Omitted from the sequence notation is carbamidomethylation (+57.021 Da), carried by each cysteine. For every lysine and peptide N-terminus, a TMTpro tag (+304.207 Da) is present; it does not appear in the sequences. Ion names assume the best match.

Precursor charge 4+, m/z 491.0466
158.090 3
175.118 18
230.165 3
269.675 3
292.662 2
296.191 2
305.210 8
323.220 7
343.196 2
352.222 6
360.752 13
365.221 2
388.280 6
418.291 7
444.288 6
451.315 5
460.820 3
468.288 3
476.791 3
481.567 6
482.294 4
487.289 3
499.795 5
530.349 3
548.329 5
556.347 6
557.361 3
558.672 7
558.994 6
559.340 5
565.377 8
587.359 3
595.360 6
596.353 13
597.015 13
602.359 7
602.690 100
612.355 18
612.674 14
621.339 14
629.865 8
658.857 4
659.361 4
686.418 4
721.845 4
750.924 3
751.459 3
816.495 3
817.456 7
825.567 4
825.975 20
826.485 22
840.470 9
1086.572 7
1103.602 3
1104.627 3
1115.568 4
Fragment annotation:
m/z 158.090: y1-NH3
m/z 175.118: y1
m/z 305.210: whole tag
m/z 352.222: b3++
m/z 360.752: y3++
m/z 482.294: b5++
m/z 499.795: y5++
m/z 556.347: y6++
m/z 557.361: b2-NH3
m/z 558.672: b8+++
m/z 596.353: b9+++
m/z 621.339: b7++
m/z 629.865: y7++
m/z 686.418: b3-NH3
m/z 750.924: y9++
ID: RLEFLYDKLR (confidence 0.99)
PTMs: only the fixed ones; Mass error: -9.3 ppm; Bonds covered: 7 of 9; Neutral mass: 1960.157 Da; Residues whose order the peaks leave open: L2-E3, Y6-D7

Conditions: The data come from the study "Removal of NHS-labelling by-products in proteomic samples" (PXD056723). Species listed for the study: Homo sapiens and Bos taurus. The study develops a post-labelling treatment to reverse over-labelling of serine, threonine and tyrosine residues by NHS-ester isobaric (TMT) reagents, aiming to improve identification and quantitation. A BSA/casein digest was treated with methanol, ammonium hydroxide, hydroxylamine or methylamine, and TMTpro-labelled Expi293 human cell peptides were quenched with Tris, hydroxylamine or methylamine, then pooled and phospho-enriched to test compatibility with phosphopeptides. Tryptic digests labelled with TMTpro, quenched/treated with Tris, hydroxylamine or methylamine (or methanol, ammonium hydroxide for protein mix, 3 h); channels pooled and phosphopeptides enriched with magnetic Zr IMAC beads; LC-MS/MS on Orbitrap Ascend. The protease used was trypsin. Acquisition: HCD on Orbitrap Ascend.